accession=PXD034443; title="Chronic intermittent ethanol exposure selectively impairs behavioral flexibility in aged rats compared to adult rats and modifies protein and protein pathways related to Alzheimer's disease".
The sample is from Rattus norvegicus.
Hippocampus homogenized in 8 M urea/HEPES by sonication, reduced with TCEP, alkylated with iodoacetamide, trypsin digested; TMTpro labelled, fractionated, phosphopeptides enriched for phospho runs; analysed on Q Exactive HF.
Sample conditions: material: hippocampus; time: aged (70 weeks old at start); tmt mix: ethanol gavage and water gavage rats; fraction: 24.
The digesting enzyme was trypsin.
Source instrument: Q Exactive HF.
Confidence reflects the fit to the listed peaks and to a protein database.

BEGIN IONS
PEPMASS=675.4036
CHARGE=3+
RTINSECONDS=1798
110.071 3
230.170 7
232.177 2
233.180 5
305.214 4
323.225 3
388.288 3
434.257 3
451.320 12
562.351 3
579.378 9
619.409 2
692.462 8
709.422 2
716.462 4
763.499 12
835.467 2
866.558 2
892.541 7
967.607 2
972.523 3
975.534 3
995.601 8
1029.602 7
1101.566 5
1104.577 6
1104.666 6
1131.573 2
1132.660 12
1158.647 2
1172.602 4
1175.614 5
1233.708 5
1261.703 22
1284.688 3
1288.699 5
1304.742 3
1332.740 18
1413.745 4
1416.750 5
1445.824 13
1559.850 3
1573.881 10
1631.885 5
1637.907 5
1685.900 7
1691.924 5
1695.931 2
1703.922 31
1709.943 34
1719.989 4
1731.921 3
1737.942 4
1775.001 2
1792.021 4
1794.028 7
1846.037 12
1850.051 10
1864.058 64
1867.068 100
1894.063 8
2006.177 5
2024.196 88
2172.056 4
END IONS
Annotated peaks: 451.320 -> y1 +K[TMTpro], 579.378 -> y2 +Q, 692.462 -> y3 +L, 763.499 -> y4 +A, 892.541 -> y5 +E, 1029.602 -> y6 +H, 1158.647 -> y7 +E, 434.257 -> b1 +[TMTpro]-E, 866.558 -> b2 +K[TMTpro], 995.601 -> b3 +E, 1132.660 -> b4 +H, 1261.703 -> b5 +E, 1332.740 -> b6 +A, 1445.824 -> b7 +L, 1573.881 -> b8 +Q, 562.351 -> y2-17, 967.607 -> a3, 1104.666 -> a4, 1233.708 -> a5, 1304.742 -> a6, 2024.196 -> parent, 110.071 -> immonium H, 305.214 -> whole tag
Possible identities:
- [TMTpro]-EK[TMTpro]EHEALQK[TMTpro] (0.99)
PTMs: a TMTpro tag on the N-terminus, a TMTpro tag on K2 and a TMTpro tag on K9; Elemental formula: C71[13C]21H153N17[15N]6O26; Theoretical neutral mass: 2023.1884 Da; Precursor mass error: +0.3 ppm; Explained intensity: 40%; Backbone bonds with an ion: 8 of 8; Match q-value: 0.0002; Observed mass: 2023.189 Da; Residues whose order the peaks leave open: none